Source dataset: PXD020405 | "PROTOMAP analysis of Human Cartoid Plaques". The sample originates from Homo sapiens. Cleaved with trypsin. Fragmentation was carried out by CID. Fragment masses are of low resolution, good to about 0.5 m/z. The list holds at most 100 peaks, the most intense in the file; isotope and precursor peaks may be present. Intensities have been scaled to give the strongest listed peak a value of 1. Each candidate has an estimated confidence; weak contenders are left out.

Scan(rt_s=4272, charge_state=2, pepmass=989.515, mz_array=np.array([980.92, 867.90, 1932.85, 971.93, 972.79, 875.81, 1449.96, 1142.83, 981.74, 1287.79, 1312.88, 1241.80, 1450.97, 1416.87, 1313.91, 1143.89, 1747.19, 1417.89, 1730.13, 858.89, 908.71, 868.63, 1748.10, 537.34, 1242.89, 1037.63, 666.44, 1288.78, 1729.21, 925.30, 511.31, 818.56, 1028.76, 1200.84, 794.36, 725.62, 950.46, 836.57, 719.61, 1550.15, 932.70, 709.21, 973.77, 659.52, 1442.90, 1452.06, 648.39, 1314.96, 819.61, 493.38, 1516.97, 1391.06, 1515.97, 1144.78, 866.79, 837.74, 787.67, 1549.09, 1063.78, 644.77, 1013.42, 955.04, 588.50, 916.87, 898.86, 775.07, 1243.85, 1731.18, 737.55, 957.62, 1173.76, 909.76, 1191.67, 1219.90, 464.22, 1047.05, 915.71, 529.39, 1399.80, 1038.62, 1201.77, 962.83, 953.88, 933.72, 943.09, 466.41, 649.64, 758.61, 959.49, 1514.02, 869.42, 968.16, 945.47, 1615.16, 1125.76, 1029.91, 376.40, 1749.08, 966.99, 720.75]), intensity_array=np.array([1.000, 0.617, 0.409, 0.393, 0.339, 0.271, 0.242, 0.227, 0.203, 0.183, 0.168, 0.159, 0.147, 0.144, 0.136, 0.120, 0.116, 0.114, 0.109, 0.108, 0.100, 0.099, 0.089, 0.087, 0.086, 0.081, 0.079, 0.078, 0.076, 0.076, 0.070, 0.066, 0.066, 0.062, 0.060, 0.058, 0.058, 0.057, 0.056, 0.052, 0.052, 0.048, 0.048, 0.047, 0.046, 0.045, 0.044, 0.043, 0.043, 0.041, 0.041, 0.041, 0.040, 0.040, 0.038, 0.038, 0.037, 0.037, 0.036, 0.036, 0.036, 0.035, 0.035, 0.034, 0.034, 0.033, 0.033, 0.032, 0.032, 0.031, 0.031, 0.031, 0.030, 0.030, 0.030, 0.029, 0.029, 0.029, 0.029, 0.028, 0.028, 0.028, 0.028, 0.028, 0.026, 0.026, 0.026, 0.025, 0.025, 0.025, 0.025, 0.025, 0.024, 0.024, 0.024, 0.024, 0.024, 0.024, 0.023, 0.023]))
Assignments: y6 (588.50); y7 (659.52); y8 (787.67); y9 (915.71); y10 (1028.76); y11 (1142.83); y12 (1241.80); y13 (1312.88); y14 (1449.96); y14^2 (725.62); y15 (1549.09); y15^2 (775.07); y17^2 (867.90); y18^2 (925.30); b5 (529.39); b6 (666.44); b7 (737.55); b8 (836.57); b10 (1063.78); b11 (1191.67); b17 (1747.19); y11-NH3 (1125.76); y17-H2O^2 (858.89); b6-H2O (648.39); b7-H2O (719.61); b8-H2O (818.56); b9-H2O (932.70); b11-H2O (1173.76); b17-NH3 (1730.13); parent-H2O^2 (980.92); b7-H2O isotope (720.75); b8 isotope (837.74); y10 isotope (1029.91); y11 isotope (1143.89); y12 isotope (1242.89); y13 isotope (1313.91); y14 isotope (1450.97); b17-NH3 isotope (1731.18); b17 isotope (1748.10)
Leading candidate: EDGKVHAVNLQQAGLADGR
Confidence: 99%
Chemical formula: C82H136N28O29; Calculated mass: 1977.0028 Da; Explained intensity: 51%; Bonds covered: 13 of 18; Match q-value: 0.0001; Taxon: Homo sapiens; Precursor neutral mass: 1977.015 Da; Order taken from the database: G3-K4, G14-D17, G18-R19